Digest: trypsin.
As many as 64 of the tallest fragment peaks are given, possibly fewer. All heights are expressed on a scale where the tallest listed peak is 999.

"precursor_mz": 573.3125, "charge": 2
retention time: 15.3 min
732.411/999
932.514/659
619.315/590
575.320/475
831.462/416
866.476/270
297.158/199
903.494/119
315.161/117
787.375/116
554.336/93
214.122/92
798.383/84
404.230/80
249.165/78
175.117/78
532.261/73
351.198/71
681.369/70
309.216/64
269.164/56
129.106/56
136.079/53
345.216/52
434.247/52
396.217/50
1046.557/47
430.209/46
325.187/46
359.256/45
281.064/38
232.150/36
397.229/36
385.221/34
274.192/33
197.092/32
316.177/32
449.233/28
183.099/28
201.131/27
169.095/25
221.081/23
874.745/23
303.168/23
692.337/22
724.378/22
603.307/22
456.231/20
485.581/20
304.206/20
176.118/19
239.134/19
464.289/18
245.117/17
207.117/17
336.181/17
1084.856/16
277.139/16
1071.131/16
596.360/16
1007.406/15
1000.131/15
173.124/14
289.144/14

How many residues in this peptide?
The peptide has 10 residues.

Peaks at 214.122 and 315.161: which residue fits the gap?
Measured gap 101.039 versus residue mass 101.048: a match to threonine (T).

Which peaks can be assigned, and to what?
y(1) at 175.12 | y(1)+i at 176.12 | b(2)-NH3 at 197.09 | b(2) at 214.12 | b(3)-H2O at 297.16 | y(2) at 303.17 | b(3) at 315.16 | b(4)-H2O at 396.22 | y(3) at 404.23 | b(6)-H2O at 596.36 | y(5) at 619.32 | b(7)-H2O at 724.38 | y(6) at 732.41 | y(7) at 831.46 | y(8) at 932.51 | y(9) at 1046.56

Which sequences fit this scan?
VNTVISQTQR, very strong, 99%